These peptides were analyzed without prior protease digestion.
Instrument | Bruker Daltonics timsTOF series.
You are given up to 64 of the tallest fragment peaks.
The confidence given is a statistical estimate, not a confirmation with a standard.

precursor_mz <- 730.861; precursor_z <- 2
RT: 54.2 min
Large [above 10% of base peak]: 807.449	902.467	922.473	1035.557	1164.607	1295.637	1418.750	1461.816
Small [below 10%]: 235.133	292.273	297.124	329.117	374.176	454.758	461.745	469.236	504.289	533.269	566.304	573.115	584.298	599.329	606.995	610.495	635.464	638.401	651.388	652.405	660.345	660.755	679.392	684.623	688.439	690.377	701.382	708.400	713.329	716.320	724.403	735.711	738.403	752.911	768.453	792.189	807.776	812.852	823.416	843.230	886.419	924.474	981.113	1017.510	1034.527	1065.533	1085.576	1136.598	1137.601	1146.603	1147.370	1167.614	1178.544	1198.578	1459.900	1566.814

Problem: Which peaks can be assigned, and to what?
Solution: y2 +MF = 297.12 | y9 = 1198.58 | b4 = 566.30 | b5 +I = 679.39 | b6 +Q = 807.45 | b7 +D = 922.47 | b7^2 = 461.75 | b8 +L = 1035.56 | b9 +E = 1164.61 | b10 +M = 1295.64 | b9-H2O = 1146.60 | a5 = 651.39 | a9 = 1136.60 | int(LEM) = 374.18 | a9 isotope = 1137.60

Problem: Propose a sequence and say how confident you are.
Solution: VYFRIQDLEMF, high

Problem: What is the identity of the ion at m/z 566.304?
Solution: What appears at m/z 566.304 is b4, namely the first 4 residues (VYFR), charge 1+.